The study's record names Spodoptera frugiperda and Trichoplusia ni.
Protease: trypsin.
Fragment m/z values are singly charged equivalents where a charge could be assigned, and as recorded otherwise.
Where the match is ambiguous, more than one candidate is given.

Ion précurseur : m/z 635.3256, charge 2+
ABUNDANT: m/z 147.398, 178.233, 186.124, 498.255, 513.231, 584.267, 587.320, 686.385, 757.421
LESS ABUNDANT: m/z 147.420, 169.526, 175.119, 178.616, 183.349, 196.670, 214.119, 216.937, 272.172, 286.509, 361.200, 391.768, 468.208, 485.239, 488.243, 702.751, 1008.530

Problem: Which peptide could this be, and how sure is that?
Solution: (pyro)-QTSNVAVVSEPR (0.99)

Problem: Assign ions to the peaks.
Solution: 175.119 = y1, 272.172 = y2, 488.243 = y4, 587.320 = y5, 686.385 = y6, 757.421 = y7, 513.231 = b5, 584.267 = b6, 485.239 = a5, 186.124 = internal-NV-CO, 214.119 = internal-NV

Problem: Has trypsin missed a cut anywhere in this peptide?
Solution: It has none.

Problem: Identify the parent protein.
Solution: non-specific serine/threonine protein kinase (LOC113501576, A0A7E5WD53, Trichoplusia ni), residues 492 to 503.